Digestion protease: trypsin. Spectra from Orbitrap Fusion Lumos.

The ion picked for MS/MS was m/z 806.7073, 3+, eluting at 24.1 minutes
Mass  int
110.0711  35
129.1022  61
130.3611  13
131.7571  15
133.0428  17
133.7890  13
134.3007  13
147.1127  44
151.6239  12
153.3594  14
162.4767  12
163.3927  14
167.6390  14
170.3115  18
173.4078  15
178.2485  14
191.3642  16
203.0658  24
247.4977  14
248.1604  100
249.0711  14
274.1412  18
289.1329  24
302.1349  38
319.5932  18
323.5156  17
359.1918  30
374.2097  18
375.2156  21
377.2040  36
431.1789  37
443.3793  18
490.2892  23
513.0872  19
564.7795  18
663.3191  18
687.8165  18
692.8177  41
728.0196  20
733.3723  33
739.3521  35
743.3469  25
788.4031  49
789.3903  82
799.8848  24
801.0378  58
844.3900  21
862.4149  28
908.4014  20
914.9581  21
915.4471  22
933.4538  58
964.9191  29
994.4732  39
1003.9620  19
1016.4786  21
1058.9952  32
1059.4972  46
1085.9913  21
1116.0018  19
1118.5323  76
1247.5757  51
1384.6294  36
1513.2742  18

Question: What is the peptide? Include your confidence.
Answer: SDVEC[Carbamidomethyl]KTLTHEGQAEENIETK
How sure: 0.99
Next best: n/a

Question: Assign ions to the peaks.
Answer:
248.16	y2
1118.53	y10
129.10	y1-H2O
933.45	y8
801.04	p-NH3+++
1247.58	y11
1059.50	y18++ M+1
147.11	y1
692.82	y12++
994.47	y17++
302.13	b3
431.18	b4
1384.63	y12
377.20	y3
110.07	imm. H
739.35	y19+++
733.37	y6
1059.00	y18++
359.19	y3-H2O
964.92	b17++
862.41	y7
289.13	int. C[Carbamidomethyl]K
203.07	b2
799.88	y14++
490.29	y4
915.45	y8-H2O
1085.99	b19++
1016.48	b9-H2O
274.14	a3
133.04	imm. C(cam)